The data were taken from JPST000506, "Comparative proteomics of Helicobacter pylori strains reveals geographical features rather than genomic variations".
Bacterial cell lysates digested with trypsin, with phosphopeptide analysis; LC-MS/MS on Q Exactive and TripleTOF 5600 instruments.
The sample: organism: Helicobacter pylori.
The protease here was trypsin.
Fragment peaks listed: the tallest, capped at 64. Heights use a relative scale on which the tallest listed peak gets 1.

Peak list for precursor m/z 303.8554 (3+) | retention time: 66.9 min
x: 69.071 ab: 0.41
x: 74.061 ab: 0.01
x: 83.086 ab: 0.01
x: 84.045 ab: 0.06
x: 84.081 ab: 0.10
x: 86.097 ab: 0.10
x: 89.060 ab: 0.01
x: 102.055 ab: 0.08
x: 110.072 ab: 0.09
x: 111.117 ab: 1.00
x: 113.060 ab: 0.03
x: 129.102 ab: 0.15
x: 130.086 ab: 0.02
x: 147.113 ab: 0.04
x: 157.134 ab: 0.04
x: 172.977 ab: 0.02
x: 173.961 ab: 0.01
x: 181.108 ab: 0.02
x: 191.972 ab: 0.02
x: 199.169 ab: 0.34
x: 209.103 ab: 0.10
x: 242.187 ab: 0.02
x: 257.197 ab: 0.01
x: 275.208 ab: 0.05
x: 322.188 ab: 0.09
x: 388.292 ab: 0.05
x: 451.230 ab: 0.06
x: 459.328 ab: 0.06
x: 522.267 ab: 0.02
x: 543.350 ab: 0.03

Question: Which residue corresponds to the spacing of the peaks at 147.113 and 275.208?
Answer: Between the peaks lies a gap of 128.095, matching lysine (K), for which the residue mass is 128.095.

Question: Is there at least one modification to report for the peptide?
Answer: Negative.

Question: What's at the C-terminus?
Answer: Lysine, K.

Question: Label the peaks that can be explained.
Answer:
147.113 → y1
74.061 → y1++
275.208 → y2
388.292 → y3
459.328 → y4
209.103 → b2
322.188 → b3
451.230 → b4
522.267 → b5
129.102 → y1-H2O
130.086 → y1-NH3
257.197 → y2-H2O
181.108 → a2
84.045 → imm(E-H2O)
84.081 → imm(K-NH3)
86.097 → imm(L/I)
102.055 → imm(E)
110.072 → imm(H)

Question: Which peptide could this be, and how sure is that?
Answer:
#1 HALEALKK (prob. 0.99)

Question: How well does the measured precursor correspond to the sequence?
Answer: Calc. m/z 303.8554, error 0.0 ppm.

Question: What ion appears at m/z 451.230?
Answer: Identity of m/z 451.230: b4 - the first 4 residues (HALE), charge 1+.

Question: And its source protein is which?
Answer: 2-oxoglutarate-acceptor oxidoreductase subunitOorC (HPATCC43504_00788, A0AAD1DCR5, Helicobacter pylori), residues 177 to 184 (other genes whose proteins hold it: 1).

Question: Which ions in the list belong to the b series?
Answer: b2, b3, b4 and b5.